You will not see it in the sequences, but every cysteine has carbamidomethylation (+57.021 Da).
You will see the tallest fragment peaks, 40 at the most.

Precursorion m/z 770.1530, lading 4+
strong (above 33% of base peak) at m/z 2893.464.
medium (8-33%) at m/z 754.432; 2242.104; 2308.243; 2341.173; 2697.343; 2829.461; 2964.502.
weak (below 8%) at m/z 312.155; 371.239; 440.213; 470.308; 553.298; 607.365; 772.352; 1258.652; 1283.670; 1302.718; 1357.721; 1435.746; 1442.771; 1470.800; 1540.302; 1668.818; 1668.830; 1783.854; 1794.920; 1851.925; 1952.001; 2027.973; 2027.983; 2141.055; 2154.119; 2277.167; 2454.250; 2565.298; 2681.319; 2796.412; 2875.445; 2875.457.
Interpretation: IAPVDQIVTLMLDHM(+15.99)TNTSNIFHVPVR (95%)
Mods: oxidation on M15 | Formula: C136H221N37O40S2 | Precursor error: -0.3 ppm | Bonds covered: 16 of 26 | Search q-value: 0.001 | Organism: Mus musculus
Annotated peaks: 312.155 is int PVD | 371.239 is y3 | 440.213 is int PVDQ | 470.308 is y4 | 553.298 is int PVDQI | 607.365 is y5 | 754.432 is y6 | 1668.830 is y14 | 1783.854 is y15 | 1794.920 is b16 | 2027.983 is y17 | 2141.055 is y18 | 2242.104 is y19 | 2277.167 is y20-CH4SO | 2341.173 is y20 | 2454.250 is y21 | 2565.298 is y22-NH3 | 2697.343 is y23 | 2796.412 is y24 | 2829.461 is y25-CH4SO | 2875.457 is y25-H2O | 2893.464 is y25 | 2964.502 is y26

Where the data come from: This one is from Mus musculus. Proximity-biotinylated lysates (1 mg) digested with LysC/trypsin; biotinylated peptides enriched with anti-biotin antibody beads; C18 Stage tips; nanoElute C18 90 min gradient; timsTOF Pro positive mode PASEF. Recorded for this sample: treatment: proximity-dependent biotinylation of Lima1 interactors; extract: anti-biotin antibody enrichment of biotinylated peptides. Digest: trypsin. MS instrument: timsTOF Pro. Charge deconvolution was applied to those fragments whose charge was readable.